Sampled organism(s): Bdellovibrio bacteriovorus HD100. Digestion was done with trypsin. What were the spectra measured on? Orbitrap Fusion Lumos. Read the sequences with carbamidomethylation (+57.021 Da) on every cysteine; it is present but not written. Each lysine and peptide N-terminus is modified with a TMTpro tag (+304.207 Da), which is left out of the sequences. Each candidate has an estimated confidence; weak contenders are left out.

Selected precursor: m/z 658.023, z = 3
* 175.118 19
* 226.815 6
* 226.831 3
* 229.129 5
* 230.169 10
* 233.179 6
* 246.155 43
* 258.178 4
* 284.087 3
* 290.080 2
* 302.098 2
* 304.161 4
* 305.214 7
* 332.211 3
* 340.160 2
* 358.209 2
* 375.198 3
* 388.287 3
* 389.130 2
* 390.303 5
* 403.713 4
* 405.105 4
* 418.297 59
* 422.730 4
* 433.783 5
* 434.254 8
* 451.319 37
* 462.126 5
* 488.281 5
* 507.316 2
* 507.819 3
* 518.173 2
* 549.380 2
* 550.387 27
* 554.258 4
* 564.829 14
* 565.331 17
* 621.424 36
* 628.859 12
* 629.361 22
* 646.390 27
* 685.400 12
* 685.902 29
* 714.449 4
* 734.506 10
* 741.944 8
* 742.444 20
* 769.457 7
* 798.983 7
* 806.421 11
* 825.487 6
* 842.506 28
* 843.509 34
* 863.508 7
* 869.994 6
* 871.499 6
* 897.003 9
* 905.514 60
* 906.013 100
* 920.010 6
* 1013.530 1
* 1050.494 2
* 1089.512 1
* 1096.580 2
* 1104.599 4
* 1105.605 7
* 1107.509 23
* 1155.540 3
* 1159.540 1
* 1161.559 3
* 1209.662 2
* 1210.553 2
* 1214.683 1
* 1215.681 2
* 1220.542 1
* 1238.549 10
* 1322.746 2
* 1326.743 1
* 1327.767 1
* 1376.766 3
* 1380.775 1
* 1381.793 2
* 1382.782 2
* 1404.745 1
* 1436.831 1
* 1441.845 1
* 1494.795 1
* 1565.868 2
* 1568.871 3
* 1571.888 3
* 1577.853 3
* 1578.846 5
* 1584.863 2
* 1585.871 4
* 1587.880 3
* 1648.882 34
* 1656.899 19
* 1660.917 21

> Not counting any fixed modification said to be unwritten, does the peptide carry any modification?
None to report.

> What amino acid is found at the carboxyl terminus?
Lysine (K)

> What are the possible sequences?
IPMCEDGMIAVK
How sure: 99%

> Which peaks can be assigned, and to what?
- 418.297: b1
- 451.319: y1
- 621.424: y3
- 646.390: b3
- 550.387: y2
- 1107.509: b7
- 806.421: b4
- 1238.549: b8
- 734.506: y4
- 305.214: cleaved tag
- 462.126: internal CEDG
- 390.303: a1
- 405.105: internal CED
- 284.087: internal EDG-H2O
- 1050.494: b6
- 518.173: internal PMCE
- 1210.553: a8
- 302.098: internal EDG
- 389.130: internal PMC
- 1220.542: b8-H2O
Likely interfering peptide: EKFDQLLLEAR (3+), giving y1 175.118, y2 246.155, y3 375.198, y4 488.281, y6 714.449, y7 842.506, y9 1104.599